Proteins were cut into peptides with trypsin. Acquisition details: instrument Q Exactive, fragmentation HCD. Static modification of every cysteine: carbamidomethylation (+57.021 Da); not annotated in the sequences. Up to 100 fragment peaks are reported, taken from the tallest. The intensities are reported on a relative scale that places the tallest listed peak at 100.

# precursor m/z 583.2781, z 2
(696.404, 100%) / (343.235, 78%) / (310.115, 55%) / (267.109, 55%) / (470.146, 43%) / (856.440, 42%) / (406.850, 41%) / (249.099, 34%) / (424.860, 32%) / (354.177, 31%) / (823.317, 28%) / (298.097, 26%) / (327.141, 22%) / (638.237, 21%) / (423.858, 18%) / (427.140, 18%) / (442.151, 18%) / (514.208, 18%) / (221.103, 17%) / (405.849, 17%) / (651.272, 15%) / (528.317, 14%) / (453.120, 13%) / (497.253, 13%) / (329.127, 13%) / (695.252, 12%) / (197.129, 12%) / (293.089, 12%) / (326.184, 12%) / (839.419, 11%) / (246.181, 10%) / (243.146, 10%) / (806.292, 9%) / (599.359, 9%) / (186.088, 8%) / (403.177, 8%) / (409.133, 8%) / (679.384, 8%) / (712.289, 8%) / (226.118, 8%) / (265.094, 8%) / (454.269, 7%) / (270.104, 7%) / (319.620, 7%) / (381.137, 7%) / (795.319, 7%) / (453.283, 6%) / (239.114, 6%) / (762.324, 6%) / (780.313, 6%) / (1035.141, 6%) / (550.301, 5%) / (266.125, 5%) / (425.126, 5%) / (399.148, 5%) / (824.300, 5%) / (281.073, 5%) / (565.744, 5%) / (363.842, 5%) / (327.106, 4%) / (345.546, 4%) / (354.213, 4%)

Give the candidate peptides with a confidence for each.
1) (+43.01)-EHCPAGQPVK, 0.90

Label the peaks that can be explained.
m/z 186.088: internal-GQ
m/z 197.129: internal-PV
m/z 226.118: internal-QP
m/z 246.181: y2+
m/z 270.104: internal-HC-CO
m/z 298.097: internal-HC
m/z 310.115: b2+
m/z 319.620: b5++
m/z 329.127: internal-CPA
m/z 343.235: y3+
m/z 354.177: internal-PAGQ
m/z 442.151: a3+
m/z 453.283: y4-H2O+
m/z 454.269: y4-NH3+
m/z 470.146: b3+
m/z 497.253: y9++
m/z 528.317: y5+
m/z 550.301: internal-PAGQPV
m/z 599.359: y6+
m/z 638.237: b5+
m/z 679.384: y7-NH3+
m/z 695.252: b6+
m/z 696.404: y7+
m/z 795.319: a7+
m/z 806.292: b7-NH3+
m/z 823.317: b7+
m/z 839.419: y8-NH3+
m/z 856.440: y8+

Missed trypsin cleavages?
It has none.

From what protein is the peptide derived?
Pre-mRNA-processing-splicing factor 8 (PRPF8, Q6P2Q9), residues 433 to 442.

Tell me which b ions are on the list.
b2, b3, b5, b6 and b7.